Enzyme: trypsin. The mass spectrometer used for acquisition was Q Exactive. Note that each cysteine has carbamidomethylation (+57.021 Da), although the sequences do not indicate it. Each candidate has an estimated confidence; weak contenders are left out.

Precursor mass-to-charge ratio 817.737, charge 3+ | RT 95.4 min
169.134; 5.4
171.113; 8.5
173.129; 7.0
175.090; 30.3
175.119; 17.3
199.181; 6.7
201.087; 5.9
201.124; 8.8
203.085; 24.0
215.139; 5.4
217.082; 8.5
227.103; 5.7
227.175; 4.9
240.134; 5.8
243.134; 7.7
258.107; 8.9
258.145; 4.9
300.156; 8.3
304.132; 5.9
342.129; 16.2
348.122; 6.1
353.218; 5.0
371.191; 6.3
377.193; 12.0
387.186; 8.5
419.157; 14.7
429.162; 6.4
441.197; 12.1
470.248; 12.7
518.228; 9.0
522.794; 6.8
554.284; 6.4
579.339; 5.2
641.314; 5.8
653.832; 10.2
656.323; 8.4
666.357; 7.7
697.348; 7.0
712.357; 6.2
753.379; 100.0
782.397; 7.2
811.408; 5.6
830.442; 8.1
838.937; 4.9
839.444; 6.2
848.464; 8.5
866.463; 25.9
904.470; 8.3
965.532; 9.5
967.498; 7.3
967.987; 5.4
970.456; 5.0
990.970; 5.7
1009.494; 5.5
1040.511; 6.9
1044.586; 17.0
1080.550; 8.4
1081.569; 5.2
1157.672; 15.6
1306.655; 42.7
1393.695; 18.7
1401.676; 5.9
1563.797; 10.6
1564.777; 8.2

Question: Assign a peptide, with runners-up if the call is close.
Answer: AMTDVGAELGLSPEDVLPWGTHR
Assignment confidence: 0.99
Other contenders: nothing close

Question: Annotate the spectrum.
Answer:
175.119,y1
470.248,y4
656.323,y5
753.379,y6
377.193,y6++
866.463,y7
965.532,y8
1080.550,y9
1306.655,y11
653.832,y11++
1393.695,y12
697.348,y12++
1563.797,y14
782.397,y14++
838.937,y15++
967.498,y18++
203.085,b2
304.132,b3
419.157,b4
518.228,b5
1040.511,b11-H2O
175.090,a2
171.113,int LG
173.129,int LS-CO
201.087,int AE
201.124,int LS
215.139,int EL-CO
217.082,int TD
227.103,int PE
240.134,int GLS-H2O
243.134,int EL
258.107,int GAE
258.145,int GLS
300.156,int ELG
342.129,int PED
348.122,int MTD
371.191,int GAEL
429.162,int SPED
441.197,int PEDV
554.284,int PEDVL
839.444,y15++ M+1

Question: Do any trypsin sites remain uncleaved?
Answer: No site was missed.

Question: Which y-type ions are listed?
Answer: y1, y4, y5, y6, y7, y8, y9, y11, y12, y14, y15 and y18.

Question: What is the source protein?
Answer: Formate--tetrahydrofolate ligase (fhs, Q1DFW5), residues 5 to 27.